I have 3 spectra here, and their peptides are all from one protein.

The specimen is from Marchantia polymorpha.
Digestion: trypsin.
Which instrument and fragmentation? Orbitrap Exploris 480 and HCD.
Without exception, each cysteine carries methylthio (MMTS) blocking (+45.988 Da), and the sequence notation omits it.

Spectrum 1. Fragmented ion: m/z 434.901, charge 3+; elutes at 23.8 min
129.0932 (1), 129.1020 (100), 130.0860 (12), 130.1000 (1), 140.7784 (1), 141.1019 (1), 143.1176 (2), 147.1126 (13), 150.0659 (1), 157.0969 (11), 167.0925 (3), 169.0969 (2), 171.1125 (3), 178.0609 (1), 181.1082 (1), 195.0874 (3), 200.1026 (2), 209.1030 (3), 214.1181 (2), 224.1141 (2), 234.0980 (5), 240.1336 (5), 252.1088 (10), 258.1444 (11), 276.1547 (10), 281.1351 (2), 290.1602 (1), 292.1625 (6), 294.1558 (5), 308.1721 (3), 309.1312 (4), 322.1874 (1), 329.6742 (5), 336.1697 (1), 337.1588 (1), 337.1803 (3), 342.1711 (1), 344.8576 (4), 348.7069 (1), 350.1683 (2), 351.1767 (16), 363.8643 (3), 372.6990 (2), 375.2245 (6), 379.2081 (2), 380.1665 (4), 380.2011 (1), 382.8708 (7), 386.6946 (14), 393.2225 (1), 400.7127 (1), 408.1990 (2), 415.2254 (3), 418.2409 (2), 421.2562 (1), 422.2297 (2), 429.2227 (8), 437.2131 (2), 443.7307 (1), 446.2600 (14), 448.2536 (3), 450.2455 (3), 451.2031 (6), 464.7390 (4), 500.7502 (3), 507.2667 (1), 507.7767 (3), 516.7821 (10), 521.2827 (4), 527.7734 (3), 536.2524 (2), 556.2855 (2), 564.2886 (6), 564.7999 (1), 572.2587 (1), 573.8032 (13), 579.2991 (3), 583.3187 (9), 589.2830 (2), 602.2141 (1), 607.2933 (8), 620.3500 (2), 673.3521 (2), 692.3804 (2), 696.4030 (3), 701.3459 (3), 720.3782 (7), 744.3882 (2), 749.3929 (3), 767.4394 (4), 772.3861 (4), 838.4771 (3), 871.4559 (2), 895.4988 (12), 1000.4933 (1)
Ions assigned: y1 147.1126 | y2 276.1547 | y3 375.2245 | y4 446.2600 | y5 583.3187 | y5^2 292.1625 | y6 696.4030 | y6^2 348.7069 | y7 767.4394 | y8 838.4771 | y9 895.4988 | y9^2 448.2536 | y10^2 516.7821 | y11^3 363.8643 | y12^2 573.8032 | y12^3 382.8708 | b2 157.0969 | b3 214.1181 | b5 408.1990 | b7 536.2524 | b8 607.2933 | b9 720.3782 | b10^2 429.2227 | b11^2 464.7390 | y1-NH3 130.0860 | y2-H2O 258.1444 | y10-H2O^2 507.7767 | y12-H2O^2 564.7999 | b8-H2O 589.2830 | a2 129.1020 | a5 380.2011 | a8 579.2991 | a9 692.3804 | int. AV-CO 143.1176 | int. GH-CO 167.0925 | int. AV 171.1125 | int. HA-CO 181.1082 | int. GH 195.0874 | int. GAA 200.1026 | int. HA 209.1030 | int. GGH 252.1088 | int. HAV 308.1721 | int. GGHG 309.1312 | int. ALH 322.1874 | int. HGAA 337.1588 | int. VGGH 351.1767 | int. AALH 393.2225 | int. LHAV 421.2562 | int. HAVE 437.2131
Proposed peptides:
1) GVGGHGAALHAVEK [0.99]

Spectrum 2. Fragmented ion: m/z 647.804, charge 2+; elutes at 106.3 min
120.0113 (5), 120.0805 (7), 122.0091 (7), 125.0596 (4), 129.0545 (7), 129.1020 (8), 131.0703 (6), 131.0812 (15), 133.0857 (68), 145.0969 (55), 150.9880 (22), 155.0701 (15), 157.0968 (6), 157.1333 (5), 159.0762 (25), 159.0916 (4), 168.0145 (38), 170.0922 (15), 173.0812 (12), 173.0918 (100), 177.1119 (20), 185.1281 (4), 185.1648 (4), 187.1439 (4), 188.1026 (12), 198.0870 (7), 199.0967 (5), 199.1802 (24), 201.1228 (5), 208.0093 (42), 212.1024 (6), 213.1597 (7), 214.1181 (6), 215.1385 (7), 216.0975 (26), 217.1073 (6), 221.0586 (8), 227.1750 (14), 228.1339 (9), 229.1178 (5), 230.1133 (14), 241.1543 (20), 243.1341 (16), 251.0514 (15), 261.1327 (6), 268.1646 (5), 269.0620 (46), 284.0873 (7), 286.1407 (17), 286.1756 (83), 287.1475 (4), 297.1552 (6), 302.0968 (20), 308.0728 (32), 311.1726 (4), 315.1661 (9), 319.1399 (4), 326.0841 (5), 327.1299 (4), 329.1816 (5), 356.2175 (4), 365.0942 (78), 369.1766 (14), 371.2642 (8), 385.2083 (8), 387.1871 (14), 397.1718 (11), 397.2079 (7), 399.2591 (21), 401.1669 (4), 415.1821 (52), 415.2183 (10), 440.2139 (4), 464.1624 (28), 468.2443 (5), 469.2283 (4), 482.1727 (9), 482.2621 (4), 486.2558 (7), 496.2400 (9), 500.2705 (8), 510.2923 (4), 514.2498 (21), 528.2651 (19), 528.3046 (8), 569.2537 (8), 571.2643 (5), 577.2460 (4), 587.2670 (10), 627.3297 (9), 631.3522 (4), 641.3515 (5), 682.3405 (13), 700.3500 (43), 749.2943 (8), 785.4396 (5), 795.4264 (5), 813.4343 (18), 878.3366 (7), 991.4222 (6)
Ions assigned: y1 168.0145 | y2 269.0620 | y3 326.0841 | y5 482.1727 | b2 173.0918 | b3 286.1756 | b4 399.2591 | b5 528.3046 | b7 700.3500 | b8 813.4343 | y2-H2O 251.0514 | y3-H2O 308.0728 | y4-H2O 365.0942 | y5-H2O 464.1624 | y6-H2O 577.2460 | y8-H2O 749.2943 | y9-H2O 878.3366 | y10-H2O 991.4222 | b3-H2O 268.1646 | b5-H2O 510.2923 | b7-H2O 682.3405 | b8-H2O 795.4264 | a2 145.0969 | a4 371.2642 | a8 785.4396 | int. VG-CO 129.1020 | int. GT-CO 131.0812 | int. VG 157.0968 | int. AI-CO 157.1333 | int. GT 159.0762 | int. AI 185.1281 | int. IV-CO 185.1648 | int. GGT-H2O 198.0870 | int. II-CO 199.1802 | int. DI-CO 201.1228 | int. IV 213.1597 | int. VGG 214.1181 | int. IE-CO 215.1385 | int. GGT 216.0975 | int. II 227.1750 | int. DI 229.1178 | int. IE 243.1341 | int. EGD-H2O 284.0873 | int. GDI 286.1407 | int. EGD 302.0968 | int. VGGT 315.1661 | int. IIE 356.2175 | int. GDIV 385.2083 | int. IEGD 415.1821
Proposed peptides:
1) TAIIEGDIVGGTC [0.99]

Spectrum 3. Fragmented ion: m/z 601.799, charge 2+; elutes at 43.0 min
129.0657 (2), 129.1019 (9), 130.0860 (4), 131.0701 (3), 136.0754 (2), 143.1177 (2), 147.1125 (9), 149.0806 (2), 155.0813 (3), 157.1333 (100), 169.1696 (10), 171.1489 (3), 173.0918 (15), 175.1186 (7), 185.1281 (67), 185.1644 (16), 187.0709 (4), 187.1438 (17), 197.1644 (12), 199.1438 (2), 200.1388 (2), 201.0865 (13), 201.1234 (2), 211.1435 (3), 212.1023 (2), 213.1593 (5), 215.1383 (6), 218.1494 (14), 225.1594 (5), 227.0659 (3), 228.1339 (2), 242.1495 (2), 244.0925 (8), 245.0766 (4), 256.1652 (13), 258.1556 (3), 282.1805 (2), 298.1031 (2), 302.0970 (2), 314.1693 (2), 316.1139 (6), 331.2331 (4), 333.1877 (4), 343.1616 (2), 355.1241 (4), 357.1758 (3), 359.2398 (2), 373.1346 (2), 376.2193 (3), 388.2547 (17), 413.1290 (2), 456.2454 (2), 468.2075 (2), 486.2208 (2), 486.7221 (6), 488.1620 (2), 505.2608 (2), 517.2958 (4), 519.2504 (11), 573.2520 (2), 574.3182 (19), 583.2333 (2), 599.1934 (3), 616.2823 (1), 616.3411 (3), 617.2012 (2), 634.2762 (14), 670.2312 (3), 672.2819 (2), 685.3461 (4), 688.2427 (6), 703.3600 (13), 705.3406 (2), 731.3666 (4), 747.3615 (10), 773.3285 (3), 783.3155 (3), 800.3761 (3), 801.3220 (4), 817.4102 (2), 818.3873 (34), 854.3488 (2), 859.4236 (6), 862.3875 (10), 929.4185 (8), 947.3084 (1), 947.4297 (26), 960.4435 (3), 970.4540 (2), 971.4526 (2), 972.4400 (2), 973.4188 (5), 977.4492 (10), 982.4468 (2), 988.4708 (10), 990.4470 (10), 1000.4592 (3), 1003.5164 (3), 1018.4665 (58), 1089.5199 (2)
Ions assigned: y1 147.1125 | y2 218.1494 | y3 331.2331 | y4 388.2547 | y5 517.2958 | y6 574.3182 | y7 703.3600 | y8 818.3873 | y9 947.4297 | y10 1018.4665 | b2 185.1281 | b3 256.1652 | y1-H2O 129.1019 | y1-NH3 130.0860 | y2-H2O 200.1388 | y2-NH3 201.1234 | y7-H2O 685.3461 | y8-H2O 800.3761 | y9-H2O 929.4185 | y10-H2O 1000.4592 | b9-H2O 854.3488 | a2 157.1333 | int. AE-CO 173.0918 | int. EG 187.0709 | int. AE 201.0865 | int. EN[+0.9840]-H2O 227.0659 | int. GIA 242.1495 | int. GEG 244.0925 | int. EN[+0.9840] 245.0766 | int. AEN[+0.9840]-H2O 298.1031 | int. N[+0.9840]EG 302.0970 | int. LAE 314.1693 | int. AEN[+0.9840] 316.1139 | int. GEGI 357.1758 | int. EGEG 373.1346
Proposed peptides:
1) ALAEN[+0.9840]EGEGIAK [0.99]

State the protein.
Dihydrolipoyl dehydrogenase (AXG93_369s1030, A0A176VSI1).

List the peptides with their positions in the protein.
GVGGHGAALHAVEK (101-114), TAIIEGDIVGGTC (118-130), ALAENEGEGIAK (491-502).

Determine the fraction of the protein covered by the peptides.
39 of the 580 residues, or 7%.